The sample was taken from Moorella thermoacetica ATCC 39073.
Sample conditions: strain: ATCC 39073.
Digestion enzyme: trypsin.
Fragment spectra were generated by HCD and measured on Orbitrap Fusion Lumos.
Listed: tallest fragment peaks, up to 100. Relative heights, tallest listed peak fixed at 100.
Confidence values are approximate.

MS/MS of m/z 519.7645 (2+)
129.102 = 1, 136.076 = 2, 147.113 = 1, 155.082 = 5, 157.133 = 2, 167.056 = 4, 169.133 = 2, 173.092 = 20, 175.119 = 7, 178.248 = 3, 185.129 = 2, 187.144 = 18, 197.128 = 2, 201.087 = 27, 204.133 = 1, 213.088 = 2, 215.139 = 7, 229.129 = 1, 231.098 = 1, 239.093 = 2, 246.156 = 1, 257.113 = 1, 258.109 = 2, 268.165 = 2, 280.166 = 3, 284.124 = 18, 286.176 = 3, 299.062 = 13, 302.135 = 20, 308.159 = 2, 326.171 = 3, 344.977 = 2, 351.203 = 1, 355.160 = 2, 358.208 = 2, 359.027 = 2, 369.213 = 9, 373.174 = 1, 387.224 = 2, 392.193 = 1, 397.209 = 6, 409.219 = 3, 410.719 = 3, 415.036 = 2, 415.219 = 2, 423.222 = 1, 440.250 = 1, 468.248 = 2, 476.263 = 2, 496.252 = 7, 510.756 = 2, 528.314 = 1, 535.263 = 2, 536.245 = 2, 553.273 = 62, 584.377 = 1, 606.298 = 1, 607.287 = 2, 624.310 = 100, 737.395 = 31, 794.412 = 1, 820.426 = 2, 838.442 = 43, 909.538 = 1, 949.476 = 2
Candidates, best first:
- AETLAGSYAR (very strong, 99%)
Modifications: none; Formula: C44H71N13O16; Mass error: +0.3 ppm; Bonds covered: 8 of 9; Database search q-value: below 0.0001; Precursor neutral mass: 1037.514 Da; Residues the ladder does not order: A1-E2
Peaks accounted for:
  136.076 imm(Y)
  157.133 internal LA-CO
  173.092 a_2
  175.119 y_1
  185.129 internal LA
  187.144 internal TL-CO
  197.128 internal TL-H2O
  201.087 b_2
  213.088 internal ET-H2O
  215.139 internal TL
  229.129 y_2-NH3
  231.098 internal ET
  246.156 y_2
  268.165 internal TLA-H2O
  284.124 b_3-H2O
  286.176 internal TLA
  302.135 b_3
  387.224 a_4
  392.193 y_3-NH3
  397.209 b_4-H2O
  409.219 y_3
  410.719 y_8-H2O++
  415.219 b_4
  468.248 b_5-H2O
  496.252 y_4
  510.756 p-H2O++
  535.263 y_5-H2O
  536.245 y_5-NH3
  553.273 y_5
  606.298 y_6-H2O
  607.287 y_6-NH3
  624.310 y_6
  737.395 y_7
  820.426 y_8-H2O
  838.442 y_8
  949.476 y_9-H2O